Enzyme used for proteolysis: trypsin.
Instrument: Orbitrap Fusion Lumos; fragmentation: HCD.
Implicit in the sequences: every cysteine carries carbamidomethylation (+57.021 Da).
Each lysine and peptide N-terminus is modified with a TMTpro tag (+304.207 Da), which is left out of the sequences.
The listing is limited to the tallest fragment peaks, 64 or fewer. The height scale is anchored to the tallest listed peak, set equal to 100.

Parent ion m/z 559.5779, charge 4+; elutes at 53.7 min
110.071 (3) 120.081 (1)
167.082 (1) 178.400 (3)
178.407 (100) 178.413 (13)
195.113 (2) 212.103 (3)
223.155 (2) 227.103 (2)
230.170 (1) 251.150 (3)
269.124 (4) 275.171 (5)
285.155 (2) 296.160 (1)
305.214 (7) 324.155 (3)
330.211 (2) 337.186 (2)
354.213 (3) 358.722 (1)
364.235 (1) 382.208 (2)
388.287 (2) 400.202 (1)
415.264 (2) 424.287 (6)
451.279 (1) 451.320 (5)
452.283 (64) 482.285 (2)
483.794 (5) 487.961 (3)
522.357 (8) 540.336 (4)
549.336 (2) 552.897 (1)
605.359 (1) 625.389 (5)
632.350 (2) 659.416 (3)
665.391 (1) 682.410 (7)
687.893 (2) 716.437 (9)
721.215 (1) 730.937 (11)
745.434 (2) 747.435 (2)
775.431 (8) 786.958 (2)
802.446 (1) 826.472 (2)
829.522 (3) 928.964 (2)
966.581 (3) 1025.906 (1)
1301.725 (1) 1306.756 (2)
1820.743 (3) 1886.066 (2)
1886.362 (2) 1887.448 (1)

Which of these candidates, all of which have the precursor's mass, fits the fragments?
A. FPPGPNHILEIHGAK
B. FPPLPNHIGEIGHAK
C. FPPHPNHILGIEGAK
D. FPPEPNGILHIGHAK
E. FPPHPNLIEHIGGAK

Option D: FPPEPNGILHIGHAK. The b and y ion matches total 8 for A, 10 for B, 4 for C, 17 for D and 4 for E.

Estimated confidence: firm
Matched peaks:
- immonium H, 110.071
- immonium F, 120.081
- int. PP, 195.113
- int. PN, 212.103
- int. LH-CO, 223.155
- int. PE, 227.103
- int. LH, 251.150
- int. PNG, 269.124
- int. NGI, 285.155
- cleaved tag, 305.214
- int. PPE, 324.155
- y3 2+, 330.211
- y4 2+, 358.722
- int. ILH, 364.235
- int. PNGI, 382.208
- y5 2+, 415.264
- a1, 424.287
- y1, 451.320
- b1, 452.283
- y6 2+, 483.794
- y2, 522.357
- y7 2+, 540.336
- b2, 549.336
- y9 2+, 625.389
- int. PNGILH, 632.350
- y3, 659.416
- y10 2+, 682.410
- y4, 716.437
- y11 2+, 730.937
- a4, 747.435
- b4, 775.431
- y5, 829.522
- y6, 966.581